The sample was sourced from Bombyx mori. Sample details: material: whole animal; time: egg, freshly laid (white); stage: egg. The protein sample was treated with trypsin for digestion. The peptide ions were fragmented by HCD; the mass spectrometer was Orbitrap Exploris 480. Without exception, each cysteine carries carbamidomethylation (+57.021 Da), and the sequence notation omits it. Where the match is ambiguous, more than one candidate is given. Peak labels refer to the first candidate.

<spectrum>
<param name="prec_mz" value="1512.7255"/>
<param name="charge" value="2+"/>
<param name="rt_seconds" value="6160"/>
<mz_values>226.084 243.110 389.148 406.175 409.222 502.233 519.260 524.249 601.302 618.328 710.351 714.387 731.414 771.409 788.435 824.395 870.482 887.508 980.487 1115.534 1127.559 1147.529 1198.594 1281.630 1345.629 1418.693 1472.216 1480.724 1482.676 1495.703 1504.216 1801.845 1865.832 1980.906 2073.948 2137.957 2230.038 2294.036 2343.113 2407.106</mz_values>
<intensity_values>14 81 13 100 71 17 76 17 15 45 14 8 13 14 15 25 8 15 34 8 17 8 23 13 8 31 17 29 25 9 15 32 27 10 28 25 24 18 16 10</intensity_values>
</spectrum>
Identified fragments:
| m/z | ion |
|---|---|
| 226.084 | b2-NH3 |
| 243.110 | b2 |
| 389.148 | b3-NH3 |
| 406.175 | b3 |
| 409.222 | y3 |
| 502.233 | b4-NH3 |
| 519.260 | b4 |
| 524.249 | y4 |
| 601.302 | b5-NH3 |
| 618.328 | b5 |
| 710.351 | y6 |
| 714.387 | b6-NH3 |
| 731.414 | b6 |
| 771.409 | b7-NH3 |
| 788.435 | b7 |
| 824.395 | y7 |
| 870.482 | b8-NH3 |
| 887.508 | b8 |
| 980.487 | y9 |
| 1127.559 | y10 |
| 1147.529 | y22++ |
| 1198.594 | y11 |
| 1281.630 | y12-CH4SO |
| 1345.629 | y12 |
| 1418.693 | y13-CH4SO |
| 1480.724 | p-CH4SO++ |
| 1482.676 | y13 |
| 1504.216 | p-NH3++ |
| 1801.845 | y17-CH4SO |
| 1865.832 | y17 |
| 2073.948 | y20-CH4SO |
| 2137.957 | y20 |
| 2230.038 | y22-CH4SO |
| 2294.036 | y22 |
| 2343.113 | y23-CH4SO |
| 2407.106 | y23 |
Suggested sequence: NQYLVLGVGTNPNGDHM[+15.9949]AFGVNSVDSFR
Estimated confidence: high
Modifications: oxidation on M17 | Molecular formula: C131H198N38O43S | Calculated mass: 3023.4196 Da | Cleavages seen: 17 of 27 | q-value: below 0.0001 | Precursor neutral mass: 3023.436 Da